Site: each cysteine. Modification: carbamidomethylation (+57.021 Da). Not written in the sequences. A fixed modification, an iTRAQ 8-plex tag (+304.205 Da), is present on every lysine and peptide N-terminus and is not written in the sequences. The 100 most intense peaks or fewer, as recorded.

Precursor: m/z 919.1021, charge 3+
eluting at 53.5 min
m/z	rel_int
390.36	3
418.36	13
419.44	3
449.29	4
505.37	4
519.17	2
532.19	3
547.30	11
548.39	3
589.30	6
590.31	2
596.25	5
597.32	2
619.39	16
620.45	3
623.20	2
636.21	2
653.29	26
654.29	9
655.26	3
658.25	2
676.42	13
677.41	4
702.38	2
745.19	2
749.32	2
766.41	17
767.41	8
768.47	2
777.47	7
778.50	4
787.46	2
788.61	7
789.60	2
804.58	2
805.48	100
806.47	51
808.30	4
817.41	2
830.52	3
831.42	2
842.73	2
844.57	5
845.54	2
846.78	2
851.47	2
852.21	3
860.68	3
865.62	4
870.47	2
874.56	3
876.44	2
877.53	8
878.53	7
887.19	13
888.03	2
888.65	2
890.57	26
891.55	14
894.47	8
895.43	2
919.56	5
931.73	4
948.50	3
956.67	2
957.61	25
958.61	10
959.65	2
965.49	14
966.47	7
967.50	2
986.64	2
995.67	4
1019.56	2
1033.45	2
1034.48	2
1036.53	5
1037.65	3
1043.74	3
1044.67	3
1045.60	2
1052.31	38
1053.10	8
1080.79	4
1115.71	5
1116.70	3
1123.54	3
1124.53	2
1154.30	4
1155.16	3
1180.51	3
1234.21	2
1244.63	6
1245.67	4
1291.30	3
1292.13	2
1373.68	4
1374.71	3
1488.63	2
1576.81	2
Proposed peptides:
1. SLNPQISAEEDSGSAAQLGM[+15.9949]CNR | almost certain
Mods: oxidation on M20; Formula: C103[13C]7H183N34[15N]O43S2; Calculated mass: 2754.2856 Da; Mass error: -0.4 ppm; Matched intensity: 42%; Bonds covered: 18 of 22; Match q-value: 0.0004; Protein match: Huntingtin (Htt, P51111); Protein positions: 1839-1861; Precursor neutral mass: 2754.284 Da
Annotation: 449.29 y3, 596.25 y4, 653.29 y5, 766.41 y6, 894.47 y7, 965.49 y8, 1036.53 y9, 1123.54 y10, 1180.51 y11, 505.37 b2, 619.39 b3, 844.57 b5, 957.61 b6, 1044.67 b7, 1115.71 b8, 1244.63 b9, 1373.68 b10, 788.61 b12++, 995.67 b17++, 1052.31 b18++, 1291.30 b22++, 636.21 y5-NH3, 887.19 b15-H2O++, 597.32 y4 isotope, 620.45 b3 isotope, 654.29 y5 isotope, 767.41 y6 isotope, 845.54 b5 isotope, 895.43 y7 isotope, 958.61 b6 isotope, 966.47 y8 isotope, 1037.65 y9 isotope, 1045.60 b7 isotope, 1116.70 b8 isotope, 1124.53 y10 isotope, 1245.67 b9 isotope, 1374.71 b10 isotope

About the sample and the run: The analysed material came from Rattus rattus. Conditions of this sample: material: INS-1E insulinoma cells; strain: INS-1E. Proteolytic enzyme: trypsin. Fragmentation was carried out by CID, with LTQ Orbitrap Velos as the instrument. The fragment scans are low resolution (about ±0.5 m/z).